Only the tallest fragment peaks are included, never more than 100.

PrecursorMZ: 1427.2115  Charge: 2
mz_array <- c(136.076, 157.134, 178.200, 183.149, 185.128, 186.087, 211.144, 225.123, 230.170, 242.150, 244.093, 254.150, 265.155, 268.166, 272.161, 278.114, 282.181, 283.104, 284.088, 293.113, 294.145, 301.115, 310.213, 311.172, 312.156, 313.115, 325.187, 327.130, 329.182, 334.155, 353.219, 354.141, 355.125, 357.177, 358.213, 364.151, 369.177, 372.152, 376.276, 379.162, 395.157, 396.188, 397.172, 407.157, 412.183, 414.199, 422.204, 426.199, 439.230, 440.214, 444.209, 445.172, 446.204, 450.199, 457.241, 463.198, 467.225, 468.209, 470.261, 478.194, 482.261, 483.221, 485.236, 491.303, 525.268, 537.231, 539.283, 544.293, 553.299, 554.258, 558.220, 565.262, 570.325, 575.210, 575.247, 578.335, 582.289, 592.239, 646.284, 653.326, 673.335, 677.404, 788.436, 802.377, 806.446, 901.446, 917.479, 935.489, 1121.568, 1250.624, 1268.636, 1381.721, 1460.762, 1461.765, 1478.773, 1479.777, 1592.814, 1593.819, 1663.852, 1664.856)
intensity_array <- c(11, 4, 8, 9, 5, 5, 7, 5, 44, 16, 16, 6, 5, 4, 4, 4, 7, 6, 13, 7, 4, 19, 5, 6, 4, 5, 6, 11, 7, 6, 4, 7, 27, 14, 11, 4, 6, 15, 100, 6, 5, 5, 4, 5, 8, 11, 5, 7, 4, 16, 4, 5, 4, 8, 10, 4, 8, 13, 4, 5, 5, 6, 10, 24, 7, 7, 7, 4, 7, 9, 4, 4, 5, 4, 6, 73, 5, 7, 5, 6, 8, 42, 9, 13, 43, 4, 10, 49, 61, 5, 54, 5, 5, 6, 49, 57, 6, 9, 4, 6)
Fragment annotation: 376.276: y1 +K(+229.16), 491.303: y2 +D, 578.335: y3 +S, 677.404: y4 +V, 806.446: y5 +E, 935.489: y6 +E, 1121.568: y7 +W, 1268.636: y8 +F, 1381.721: y9 +I, 1478.773: y10 +P, 1592.814: y11 +N, 1663.852: y12 +A, 242.150: b2 +LQ, 414.199: b4 +GD, 485.236: b5 +A, 788.436: y5-18, 917.479: y6-18, 1250.624: y8-18, 1460.762: y10-18, 225.123: b2-17, 396.188: b4-18, 397.172: b4-17, 467.225: b5-18, 468.209: b5-17, 457.241: a5, 157.134: internal AL-28, 183.149: internal PI-28, 185.128: internal AL, 186.087: internal QG, 211.144: internal PI, 244.093: internal GDA, 254.150: internal ALS-18, 272.161: internal ALS, 278.114: internal GGY, 293.113: internal YE, 301.115: internal QGD, 325.187: internal NPI, 334.155: internal FW, 357.177: internal GDAL, 358.213: internal PIF, 364.151: internal YEA, 372.152: internal QGDA, 407.157: internal GGYE, 412.183: internal EANP, 445.172: internal WEE, 463.198: internal FWE, 478.194: internal YEAN, 544.293: internal PIFW, 592.239: internal FWEE, 673.335: internal PIFWE, 802.377: internal PIFWEE, 136.076: immonium Y, 230.170: whole tag, 1461.765: y10-18 isotope, 1479.777: y10 isotope, 1593.819: y11 isotope, 1664.856: y12 isotope
Putative peptide: LQGDALSVGGYEANPIFWEEVSDK(+229.16)
How sure: 0.99
PTMs: a TMT 6/10/11-plex tag on K24 | Chemical formula: C126[13C]4H194N29[15N]O42 | Calculated monoisotopic mass: 2852.4071 Da | Backbone bonds with an ion: 15 of 23 | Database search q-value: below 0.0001 | Taxon: Mus musculus | Precursor neutral mass: 2852.408 Da | Order not fixed by the main ion series: L1-Q2, G3-D4, L6-E12

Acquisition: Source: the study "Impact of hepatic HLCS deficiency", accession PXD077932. The origin of the sample is Mus musculus. Experimental condition: run type: fraction series; material: liver; genotype: Hlcs floxed; time: 24 h fasted; tmt mix: eGFP-injected control and iCre-injected Hlcs liver knockout; fraction: 17. Digested with trypsin. Measured on Orbitrap Fusion Lumos (HCD).